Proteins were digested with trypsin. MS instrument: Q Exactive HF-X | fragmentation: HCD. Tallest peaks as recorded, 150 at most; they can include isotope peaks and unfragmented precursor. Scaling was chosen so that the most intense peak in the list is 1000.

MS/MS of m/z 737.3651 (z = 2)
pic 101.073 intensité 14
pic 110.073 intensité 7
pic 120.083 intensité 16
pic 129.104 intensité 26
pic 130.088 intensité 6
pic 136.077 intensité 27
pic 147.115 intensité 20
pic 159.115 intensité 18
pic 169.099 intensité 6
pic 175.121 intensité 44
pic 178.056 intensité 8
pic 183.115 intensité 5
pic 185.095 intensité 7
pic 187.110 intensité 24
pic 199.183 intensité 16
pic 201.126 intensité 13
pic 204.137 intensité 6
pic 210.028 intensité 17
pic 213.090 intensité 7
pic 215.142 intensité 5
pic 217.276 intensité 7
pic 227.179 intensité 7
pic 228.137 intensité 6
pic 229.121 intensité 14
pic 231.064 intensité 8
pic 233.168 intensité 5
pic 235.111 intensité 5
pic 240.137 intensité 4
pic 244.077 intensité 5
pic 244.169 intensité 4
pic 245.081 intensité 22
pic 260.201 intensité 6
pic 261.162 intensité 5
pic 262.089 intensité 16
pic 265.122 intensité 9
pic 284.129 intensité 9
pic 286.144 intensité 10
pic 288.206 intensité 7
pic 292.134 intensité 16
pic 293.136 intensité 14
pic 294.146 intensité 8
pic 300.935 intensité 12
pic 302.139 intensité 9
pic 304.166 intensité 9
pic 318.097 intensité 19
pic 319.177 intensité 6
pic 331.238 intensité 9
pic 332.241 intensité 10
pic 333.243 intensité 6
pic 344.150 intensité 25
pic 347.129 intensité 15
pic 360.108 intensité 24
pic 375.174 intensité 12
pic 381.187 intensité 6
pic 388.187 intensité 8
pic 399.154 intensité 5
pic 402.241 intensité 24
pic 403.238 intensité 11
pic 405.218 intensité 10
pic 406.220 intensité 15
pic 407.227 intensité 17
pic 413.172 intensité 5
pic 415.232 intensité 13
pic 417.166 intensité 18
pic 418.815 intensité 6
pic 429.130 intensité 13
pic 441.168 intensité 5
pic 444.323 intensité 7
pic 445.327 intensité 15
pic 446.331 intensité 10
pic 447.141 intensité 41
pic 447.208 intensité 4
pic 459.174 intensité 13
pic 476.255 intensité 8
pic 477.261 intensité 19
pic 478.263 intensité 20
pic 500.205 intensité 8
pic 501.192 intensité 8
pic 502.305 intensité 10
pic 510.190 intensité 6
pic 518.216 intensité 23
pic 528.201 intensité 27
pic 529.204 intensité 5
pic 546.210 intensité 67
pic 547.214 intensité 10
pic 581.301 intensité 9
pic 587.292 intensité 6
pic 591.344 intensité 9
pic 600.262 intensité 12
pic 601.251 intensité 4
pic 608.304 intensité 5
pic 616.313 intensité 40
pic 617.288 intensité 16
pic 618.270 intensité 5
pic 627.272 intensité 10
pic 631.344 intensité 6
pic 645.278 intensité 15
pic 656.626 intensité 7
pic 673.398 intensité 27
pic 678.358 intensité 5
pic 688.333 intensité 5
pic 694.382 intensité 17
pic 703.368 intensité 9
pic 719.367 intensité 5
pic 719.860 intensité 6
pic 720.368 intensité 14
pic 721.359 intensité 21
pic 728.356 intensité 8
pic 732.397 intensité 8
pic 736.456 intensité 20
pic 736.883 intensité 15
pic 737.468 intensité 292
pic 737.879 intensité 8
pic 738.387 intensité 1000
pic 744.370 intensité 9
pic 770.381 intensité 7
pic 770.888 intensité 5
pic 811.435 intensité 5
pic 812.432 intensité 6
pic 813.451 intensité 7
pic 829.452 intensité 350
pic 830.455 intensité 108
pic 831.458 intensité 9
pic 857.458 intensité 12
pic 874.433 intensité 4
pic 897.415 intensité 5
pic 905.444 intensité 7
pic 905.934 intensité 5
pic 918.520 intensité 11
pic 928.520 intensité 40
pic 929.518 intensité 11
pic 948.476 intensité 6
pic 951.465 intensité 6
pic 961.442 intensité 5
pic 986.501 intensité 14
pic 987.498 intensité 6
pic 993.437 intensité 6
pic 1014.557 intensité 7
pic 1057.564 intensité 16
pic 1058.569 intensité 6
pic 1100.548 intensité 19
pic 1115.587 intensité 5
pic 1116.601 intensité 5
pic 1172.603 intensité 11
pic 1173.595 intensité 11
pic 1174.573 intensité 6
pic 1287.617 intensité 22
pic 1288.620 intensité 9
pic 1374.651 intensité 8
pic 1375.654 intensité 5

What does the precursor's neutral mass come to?
It is 1472.716 Da, since (m/z − 1.00728) × 2 gives that value.

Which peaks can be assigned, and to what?
* 175.12 = y1 +R
* 304.17 = y2 +E
* 403.24 = y3 +V
* 502.31 = y4 +V
* 631.34 = y5 +E
* 732.40 = y6 +T
* 829.45 = y7 +P
* 415.23 = y7++
* 928.52 = y8 +V
* 1057.56 = y9 +E
* 1172.60 = y10 +D
* 1287.62 = y11 +D
* 1374.65 = y12 +S
* 187.11 = b2 +VS
* 302.14 = b3 +D
* 417.17 = b4 +D
* 546.21 = b5 +E
* 645.28 = b6 +V
* 811.44 = y7-H2O
* 812.43 = y7-NH3
* 406.22 = y7-H2O++
* 169.10 = b2-H2O
* 284.13 = b3-H2O
* 399.15 = b4-H2O
* 528.20 = b5-H2O
* 627.27 = b6-H2O
* 159.12 = a2
* 518.22 = a5
* 617.29 = a6
* 728.36 = p-H2O++
* 201.13 = int. EV-CO
* 229.12 = int. EV
* 231.06 = int. DD
* 245.08 = int. DE
* 318.10 = int. SDD
* 344.15 = int. DEV
* 360.11 = int. DDE
* 447.14 = int. SDDE
* 459.17 = int. DDEV
* 529.20 = b5-H2O M+1
* 547.21 = b5 M+1
* 830.46 = y7 M+1
* 831.46 = y7 M+2
* 929.52 = y8 M+1
* 1058.57 = y9 M+1
* 1288.62 = y11 M+1
* 1375.65 = y12 M+1

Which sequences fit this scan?
1. VSDDEVPTEVVER, 0.99

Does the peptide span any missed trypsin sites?
None.

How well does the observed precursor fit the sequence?
The deviation from the calculated m/z of 737.3570 is +11.0 ppm.

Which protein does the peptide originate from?
Elongation factor Ts (tsf, A0A9Q3T072, Leuconostoc gasicomitatum), residues 191 to 203.